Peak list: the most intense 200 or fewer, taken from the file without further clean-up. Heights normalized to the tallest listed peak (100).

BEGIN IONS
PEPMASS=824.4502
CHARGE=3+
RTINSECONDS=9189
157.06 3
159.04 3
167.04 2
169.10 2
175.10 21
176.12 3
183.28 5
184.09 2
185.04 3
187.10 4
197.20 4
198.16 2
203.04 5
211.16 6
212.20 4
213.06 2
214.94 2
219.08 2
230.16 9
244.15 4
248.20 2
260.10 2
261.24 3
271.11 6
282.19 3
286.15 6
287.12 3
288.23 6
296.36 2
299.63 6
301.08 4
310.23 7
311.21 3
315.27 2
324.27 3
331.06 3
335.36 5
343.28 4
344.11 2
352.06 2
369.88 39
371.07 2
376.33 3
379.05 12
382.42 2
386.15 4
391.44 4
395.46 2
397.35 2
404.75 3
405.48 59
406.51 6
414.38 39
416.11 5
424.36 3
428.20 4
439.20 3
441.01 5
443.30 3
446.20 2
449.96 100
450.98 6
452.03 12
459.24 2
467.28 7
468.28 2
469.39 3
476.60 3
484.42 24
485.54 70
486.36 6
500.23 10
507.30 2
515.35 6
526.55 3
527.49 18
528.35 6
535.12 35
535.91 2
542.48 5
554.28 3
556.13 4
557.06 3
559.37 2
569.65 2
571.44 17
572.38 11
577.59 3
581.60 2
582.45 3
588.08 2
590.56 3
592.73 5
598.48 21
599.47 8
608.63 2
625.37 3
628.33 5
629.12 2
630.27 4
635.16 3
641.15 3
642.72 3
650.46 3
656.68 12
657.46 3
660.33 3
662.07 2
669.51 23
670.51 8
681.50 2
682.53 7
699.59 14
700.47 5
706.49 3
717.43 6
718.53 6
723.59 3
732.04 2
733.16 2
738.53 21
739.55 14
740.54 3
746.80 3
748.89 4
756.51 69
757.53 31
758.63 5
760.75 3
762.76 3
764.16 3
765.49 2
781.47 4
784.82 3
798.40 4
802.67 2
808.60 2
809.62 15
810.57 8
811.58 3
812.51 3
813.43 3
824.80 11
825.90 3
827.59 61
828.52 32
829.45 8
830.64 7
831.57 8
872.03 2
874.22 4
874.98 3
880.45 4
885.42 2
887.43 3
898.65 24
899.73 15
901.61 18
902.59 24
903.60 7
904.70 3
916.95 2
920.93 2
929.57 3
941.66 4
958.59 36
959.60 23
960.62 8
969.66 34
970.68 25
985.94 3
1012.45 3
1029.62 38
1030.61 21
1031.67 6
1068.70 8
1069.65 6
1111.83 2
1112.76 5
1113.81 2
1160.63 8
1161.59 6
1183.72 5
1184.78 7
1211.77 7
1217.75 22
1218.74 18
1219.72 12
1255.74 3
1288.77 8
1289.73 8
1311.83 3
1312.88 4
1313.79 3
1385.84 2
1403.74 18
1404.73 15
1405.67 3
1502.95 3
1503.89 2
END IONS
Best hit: (tmt)-LALAASAAAVDAGMAMAGQSPVLR
Conf.: almost certain, 99%
Mods: a TMT 6/10/11-plex tag on the N-terminus
Theoretical neutral mass: 2470.3239 Da
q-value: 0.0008
Protein match: Polypyrimidine tract-binding protein 1 (PTBP1, P26599)
Residues: 162-185
Protein's organism: Homo sapiens
Specificity: one end was not made by the enzyme
Explained peaks: y1 = 175.10; y2 = 288.23; b1 = 343.28; y7++ or b6++ = 379.05; b2 = 414.38; b8++ = 449.96; y4 = 484.42; b9++ = 485.54; b3 = 527.49; b3 isotope = 528.35; b10++ = 535.12; y5 = 571.44; b4 = 598.48; b4 isotope = 599.47; b13++ = 656.68; b5 = 669.51; b5 isotope = 670.51; y6 = 699.59; y6 isotope = 700.47; b6-H2O or y7-H2O = 738.53; y7 or b6 = 756.51; b7-H2O or y8-H2O = 809.62; b7 or y8 = 827.59; b8 = 898.65; b8 isotope = 899.73; y9 = 958.59; y9 isotope = 959.60; b9 = 969.66; b9 isotope = 970.68; y10 = 1029.62; y10 isotope = 1030.61; b10 = 1068.70; b10 isotope = 1069.65; y11 = 1160.63; y11 isotope = 1161.59; b11 = 1183.72; y12 = 1217.75; y12 isotope = 1218.74; y13 = 1288.77; y13 isotope = 1289.73; b13 = 1311.83; y14 = 1403.74; y14 isotope = 1404.73

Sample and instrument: The biological material was derived from Homo sapiens. The peptides come from proteins digested with trypsin. Run on Orbitrap Fusion, fragmented with HCD. Fragment m/z values are accurate only to about 0.5.